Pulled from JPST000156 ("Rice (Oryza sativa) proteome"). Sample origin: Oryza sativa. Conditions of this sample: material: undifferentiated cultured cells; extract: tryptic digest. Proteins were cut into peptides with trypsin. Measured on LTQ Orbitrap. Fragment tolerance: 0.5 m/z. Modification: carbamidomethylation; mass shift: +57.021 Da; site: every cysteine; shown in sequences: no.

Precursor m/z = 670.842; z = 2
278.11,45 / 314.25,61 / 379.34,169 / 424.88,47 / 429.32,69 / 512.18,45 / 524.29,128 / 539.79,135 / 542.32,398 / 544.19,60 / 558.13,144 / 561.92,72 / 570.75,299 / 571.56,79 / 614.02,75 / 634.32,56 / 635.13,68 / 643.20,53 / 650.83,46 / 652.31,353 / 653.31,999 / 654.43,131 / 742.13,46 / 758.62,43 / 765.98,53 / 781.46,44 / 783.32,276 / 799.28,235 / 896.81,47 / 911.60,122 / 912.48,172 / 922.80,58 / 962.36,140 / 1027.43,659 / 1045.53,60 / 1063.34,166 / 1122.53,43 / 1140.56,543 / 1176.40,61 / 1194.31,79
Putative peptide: SIIDEIQYTMK
Match confidence: 99%
Not ruled out: -
Modifications: none
Molecular formula: C59H97N13O20S
Calculated mass: 1339.6694 Da
Explained intensity: 74%
Bonds covered: 7 of 10
Measured neutral mass: 1339.669 Da
Order not shown by the fragments: S1-I2, I6-Q7, M10-K11
Marked peaks: 278.11 is y2, 314.25 is b3, 379.34 is y3, 429.32 is b4, 524.29 is y4-H2O, 542.32 is y4, 558.13 is b5, 570.75 is y9++, 653.31 is b6-H2O or y5-NH3, 781.46 is b7-H2O, 783.32 is y6, 799.28 is b7, 912.48 is y7, 962.36 is b8, 1027.43 is y8, 1045.53 is b9-H2O, 1063.34 is b9, 1122.53 is y9-H2O, 1140.56 is y9, 1176.40 is b10-H2O